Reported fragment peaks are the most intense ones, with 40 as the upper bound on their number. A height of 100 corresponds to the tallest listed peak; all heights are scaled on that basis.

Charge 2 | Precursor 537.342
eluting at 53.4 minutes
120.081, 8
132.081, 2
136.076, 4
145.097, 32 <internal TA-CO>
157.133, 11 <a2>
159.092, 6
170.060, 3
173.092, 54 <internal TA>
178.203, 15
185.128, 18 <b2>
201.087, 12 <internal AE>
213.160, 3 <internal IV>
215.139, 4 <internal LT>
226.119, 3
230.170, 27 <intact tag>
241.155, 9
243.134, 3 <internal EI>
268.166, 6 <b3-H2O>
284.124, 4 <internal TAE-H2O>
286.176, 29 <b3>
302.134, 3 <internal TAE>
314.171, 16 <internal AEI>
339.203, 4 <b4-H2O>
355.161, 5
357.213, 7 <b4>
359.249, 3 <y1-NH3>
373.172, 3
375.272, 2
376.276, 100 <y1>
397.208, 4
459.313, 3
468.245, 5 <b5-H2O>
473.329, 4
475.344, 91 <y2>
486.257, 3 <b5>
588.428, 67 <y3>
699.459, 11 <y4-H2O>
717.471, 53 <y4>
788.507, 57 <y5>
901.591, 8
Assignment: ALTAEIVK[TMT6plex]
ID confidence: very strong
PTMs: a TMT 6/10/11-plex tag on K8
Monoisotopic mass: 1072.6695 Da
Explained intensity: 89%
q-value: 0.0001
Source protein: Lon protease homolog, mitochondrial (Lonp1, Q8CGK3)
Protein positions: 280-287
Order not shown by the fragments: A1-L2

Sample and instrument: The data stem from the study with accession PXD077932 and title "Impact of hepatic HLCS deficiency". The biological source of the sample is Mus musculus. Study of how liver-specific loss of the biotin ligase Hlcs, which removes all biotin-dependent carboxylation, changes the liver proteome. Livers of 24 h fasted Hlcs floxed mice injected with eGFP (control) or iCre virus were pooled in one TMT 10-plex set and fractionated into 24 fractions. The sample: run type: fraction series; material: liver; genotype: Hlcs floxed; time: 24 h fasted; tmt mix: eGFP-injected control and iCre-injected Hlcs liver knockout; fraction: 15. Digestion: trypsin. Which instrument and fragmentation? Orbitrap Fusion Lumos and HCD.